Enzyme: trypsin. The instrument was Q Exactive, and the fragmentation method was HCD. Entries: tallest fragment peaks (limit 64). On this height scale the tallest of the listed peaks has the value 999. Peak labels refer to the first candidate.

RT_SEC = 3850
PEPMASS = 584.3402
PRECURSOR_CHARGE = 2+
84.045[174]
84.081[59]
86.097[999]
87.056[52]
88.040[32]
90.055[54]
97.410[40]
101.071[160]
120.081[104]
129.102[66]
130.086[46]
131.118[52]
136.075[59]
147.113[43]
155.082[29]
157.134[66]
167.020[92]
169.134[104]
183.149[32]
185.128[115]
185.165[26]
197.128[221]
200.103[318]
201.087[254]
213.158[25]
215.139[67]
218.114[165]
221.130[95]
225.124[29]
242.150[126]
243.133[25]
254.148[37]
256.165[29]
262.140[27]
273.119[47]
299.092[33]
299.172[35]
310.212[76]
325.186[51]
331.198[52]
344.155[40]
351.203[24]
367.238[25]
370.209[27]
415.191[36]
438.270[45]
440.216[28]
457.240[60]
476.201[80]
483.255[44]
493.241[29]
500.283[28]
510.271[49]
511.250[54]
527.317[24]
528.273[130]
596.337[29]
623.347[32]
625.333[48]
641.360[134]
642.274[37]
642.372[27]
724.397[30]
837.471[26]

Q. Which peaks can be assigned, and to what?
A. y1 +A at 90.055, y2 +Q at 218.114, y3 +I at 331.198, y5 +PV at 527.317, b2 +IA at 185.128, b3 +A at 256.165, b6 +SAN at 528.273, b7 +I at 641.360, b9 +PV at 837.471, y2-H2O at 200.103, y2-NH3 at 201.087, b4-H2O at 325.186, b6-H2O at 510.271, b6-NH3 at 511.250, b7-H2O at 623.347, a2 at 157.134, a6 at 500.283, int(PV-CO) at 169.134, int(VI-CO) at 185.165, int(PV) at 197.128, int(VI) at 213.158, int(IQ) at 242.150, int(SAN) at 273.119, int(ANI) at 299.172, int(IPV) at 310.212, int(ASAN) at 344.155, int(PVIQ) at 438.270, imm(Q-NH3) at 84.045, imm(L/I) at 86.097, imm(N) at 87.056, imm(Q) at 101.071

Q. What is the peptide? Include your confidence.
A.
1. IAASANIPVIQA, probability 98%

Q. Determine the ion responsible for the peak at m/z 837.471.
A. The ion at m/z 837.471 is b9, corresponding to the first 9 residues (IAASANIPV), charge 1+.

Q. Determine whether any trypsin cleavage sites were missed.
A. No.

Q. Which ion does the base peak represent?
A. Peak at m/z 86.097, assigned imm(L/I): the immonium ion of leucine or isoleucine.